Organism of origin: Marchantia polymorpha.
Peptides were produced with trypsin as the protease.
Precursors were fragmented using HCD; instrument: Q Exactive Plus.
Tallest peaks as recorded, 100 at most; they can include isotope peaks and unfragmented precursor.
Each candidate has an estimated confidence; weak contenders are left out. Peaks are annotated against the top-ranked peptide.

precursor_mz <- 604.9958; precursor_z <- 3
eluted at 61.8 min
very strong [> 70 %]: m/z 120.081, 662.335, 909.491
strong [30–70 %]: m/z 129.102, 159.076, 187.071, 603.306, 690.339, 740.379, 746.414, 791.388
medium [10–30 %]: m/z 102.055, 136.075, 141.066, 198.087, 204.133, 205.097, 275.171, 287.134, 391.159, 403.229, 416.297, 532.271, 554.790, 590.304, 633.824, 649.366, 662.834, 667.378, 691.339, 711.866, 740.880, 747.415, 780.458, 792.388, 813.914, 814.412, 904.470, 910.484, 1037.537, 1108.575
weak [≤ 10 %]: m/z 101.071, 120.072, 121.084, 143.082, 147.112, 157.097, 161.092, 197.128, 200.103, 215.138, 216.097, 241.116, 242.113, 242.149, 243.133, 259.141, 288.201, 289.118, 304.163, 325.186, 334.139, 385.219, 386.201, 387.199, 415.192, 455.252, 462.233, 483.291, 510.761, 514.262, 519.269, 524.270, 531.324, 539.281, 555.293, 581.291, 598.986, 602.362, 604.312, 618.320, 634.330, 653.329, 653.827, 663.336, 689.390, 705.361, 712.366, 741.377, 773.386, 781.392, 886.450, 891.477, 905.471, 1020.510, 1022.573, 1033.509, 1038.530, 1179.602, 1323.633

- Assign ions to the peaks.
  - immonium Q, 101.071
- immonium E, 102.055
- y1-H2O, 129.102
- y1, 147.112
- y2, 204.133
- internal SGP, 242.113
- b5(2+), 242.149
- y3, 275.171
- b7-H2O(2+), 325.186
- y4-H2O, 385.219
- y4-NH3, 386.201
- y8-H2O(2+), 387.199
- y4, 403.229
- b9(2+), 455.252
- b5, 483.291
- y5-H2O, 514.262
- internal PPSLE, 524.270
- y5, 532.271
- prec-H2O(3+), 598.986
- y6, 603.306
- y6+i, 604.312
- b7-H2O, 649.366
- b7, 667.378
- y7, 690.339
- y7+i, 691.339
- y14-H2O(2+), 705.361
- y8-H2O, 773.386
- b8, 780.458
- y8, 791.388
- y8+i, 792.388
- y9-H2O, 886.450
- b9-H2O, 891.477
- y9, 904.470
- y9+i, 905.471
- b9, 909.491
- b10, 1022.573
- y10, 1033.509

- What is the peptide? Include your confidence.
  KISGPPSLELTSAEQAGK [0.99]
Probably co-isolated: GEFGVGSAAQYGSADLRK/3 at m/z 604.97, with b2 187.071, b3 334.139, b4 391.159, y3 416.297, y4 531.324, y5 602.362, y6 689.390, y7 746.414, y9 1037.537, y10 1108.575, y11 1179.602